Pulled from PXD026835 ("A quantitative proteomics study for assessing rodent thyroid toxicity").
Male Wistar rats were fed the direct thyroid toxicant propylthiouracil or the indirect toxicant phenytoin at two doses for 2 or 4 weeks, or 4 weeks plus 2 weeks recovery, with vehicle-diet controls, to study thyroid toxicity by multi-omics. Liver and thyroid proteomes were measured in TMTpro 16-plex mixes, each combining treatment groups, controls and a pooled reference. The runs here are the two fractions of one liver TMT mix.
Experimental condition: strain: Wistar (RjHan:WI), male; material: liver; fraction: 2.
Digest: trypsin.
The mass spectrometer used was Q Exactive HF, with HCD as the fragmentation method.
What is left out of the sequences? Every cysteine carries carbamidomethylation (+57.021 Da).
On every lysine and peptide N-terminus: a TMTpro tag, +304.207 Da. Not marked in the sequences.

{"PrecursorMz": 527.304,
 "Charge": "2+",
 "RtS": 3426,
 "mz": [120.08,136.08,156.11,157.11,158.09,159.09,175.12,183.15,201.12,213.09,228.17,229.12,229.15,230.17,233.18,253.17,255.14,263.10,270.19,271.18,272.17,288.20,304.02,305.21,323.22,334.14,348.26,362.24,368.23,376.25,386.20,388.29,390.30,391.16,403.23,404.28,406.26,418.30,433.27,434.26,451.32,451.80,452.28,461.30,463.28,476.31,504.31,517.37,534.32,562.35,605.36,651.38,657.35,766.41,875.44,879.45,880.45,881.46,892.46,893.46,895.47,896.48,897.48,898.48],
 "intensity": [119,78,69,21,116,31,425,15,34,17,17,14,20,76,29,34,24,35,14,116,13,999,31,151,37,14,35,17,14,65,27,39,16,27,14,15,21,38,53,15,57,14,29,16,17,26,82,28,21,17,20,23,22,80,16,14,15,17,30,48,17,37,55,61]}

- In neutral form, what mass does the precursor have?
  (m/z − 1.00728) × 2 = 1052.593 Da.

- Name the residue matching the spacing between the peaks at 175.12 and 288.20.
  Gap of 113.08 observed, consistent with residue mass 113.08 for leucine or isoleucine (L/I).

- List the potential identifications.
  AGAFDLR [99%]

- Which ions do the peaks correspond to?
  175.12 [y_1], 288.20 [y_2], 403.23 [y_3], 376.25 [b_1], 433.27 [b_2], 504.31 [b_3], 651.38 [b_4], 766.41 [b_5], 157.11 [y_1-H2O], 158.09 [y_1-NH3], 270.19 [y_2-H2O], 271.18 [y_2-NH3], 386.20 [y_3-NH3], 348.26 [a_1], 476.31 [a_3], 201.12 [internal DL-CO], 229.12 [internal DL], 263.10 [internal FD], 334.14 [internal AFD], 391.16 [internal GAFD], 120.08 [F immonium], 305.21 [cleaved tag]

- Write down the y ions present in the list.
  y1, y2 and y3.

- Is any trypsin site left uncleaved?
  There are none.